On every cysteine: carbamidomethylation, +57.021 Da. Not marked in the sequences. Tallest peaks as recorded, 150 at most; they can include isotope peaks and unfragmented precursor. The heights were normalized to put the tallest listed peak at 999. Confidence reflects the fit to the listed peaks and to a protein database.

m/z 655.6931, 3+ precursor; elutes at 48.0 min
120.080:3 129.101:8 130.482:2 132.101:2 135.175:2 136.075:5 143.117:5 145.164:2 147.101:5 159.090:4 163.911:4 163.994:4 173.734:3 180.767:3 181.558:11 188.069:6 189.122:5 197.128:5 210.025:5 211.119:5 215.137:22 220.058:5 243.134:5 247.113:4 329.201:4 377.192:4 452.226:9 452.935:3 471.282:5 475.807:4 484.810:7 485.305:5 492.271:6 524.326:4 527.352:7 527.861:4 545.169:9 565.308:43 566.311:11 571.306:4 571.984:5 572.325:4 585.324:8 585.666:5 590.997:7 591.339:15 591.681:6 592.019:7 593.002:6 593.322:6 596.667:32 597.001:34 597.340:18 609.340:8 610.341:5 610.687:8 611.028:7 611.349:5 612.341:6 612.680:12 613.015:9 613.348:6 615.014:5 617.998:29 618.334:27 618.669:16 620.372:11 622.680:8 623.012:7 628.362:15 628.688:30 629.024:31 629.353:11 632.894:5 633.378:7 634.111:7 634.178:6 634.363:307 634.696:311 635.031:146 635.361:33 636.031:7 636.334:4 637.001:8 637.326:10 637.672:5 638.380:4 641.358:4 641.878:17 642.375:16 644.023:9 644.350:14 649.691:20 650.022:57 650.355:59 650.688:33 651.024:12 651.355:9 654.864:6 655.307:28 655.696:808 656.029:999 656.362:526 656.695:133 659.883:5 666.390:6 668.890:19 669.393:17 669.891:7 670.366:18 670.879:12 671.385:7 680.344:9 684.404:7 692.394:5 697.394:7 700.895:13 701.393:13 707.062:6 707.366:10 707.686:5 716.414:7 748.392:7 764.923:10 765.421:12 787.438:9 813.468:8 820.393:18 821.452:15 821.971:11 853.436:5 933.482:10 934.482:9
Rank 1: ELARTLKRLGM(+15.99)DGYRGI, fairly high
Modifications: oxidation on M11; Molecular formula: C84H145N27O25S; Theoretical neutral mass: 1964.0626 Da; Explained intensity: 70%; Bond coverage: 9 of 16; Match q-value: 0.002; Species: Homo sapiens; Observed mass: 1964.057 Da
Annotated peaks:
- 132.101: y1
- 189.122: y2
- 565.308: y5
- 680.344: y6
- 748.392: y13^2
- 612.680: y16^3
- 243.134: b2
- 684.404: b6
- 484.810: b8^2
- 700.895: b12^2
- 820.393: y8-64
- 933.482: y9-64
- 666.390: b6-18
- 475.807: b8-18^2
- 634.363: b11-18^2
- 215.137: a2
- 649.691: prec-18^3
- 650.022: prec-17^3
- 655.696: prec^3
- 377.192: int. GYR
- 136.075: imm(Y)
- 566.311: y5 isotope
- 613.015: y16^3 isotope
- 613.348: y16^3 2nd isotope
- 650.355: prec-17^3 isotope
- 650.688: prec-17^3 2nd isotope
- 651.024: prec-17^3 3rd isotope
- 656.029: prec^3 isotope
- 656.362: prec^3 2nd isotope
- 656.695: prec^3 3rd isotope
- 701.393: b12^2 isotope
- 934.482: y9-64 isotope

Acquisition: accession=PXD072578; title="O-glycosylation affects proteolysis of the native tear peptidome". Organism of origin: Homo sapiens. Sample details: material: tear fluid; extract: endogenous peptides (10 kDa filtrate). Sample preparation did not include digestion with a protease. Setup: Orbitrap Eclipse, HCD.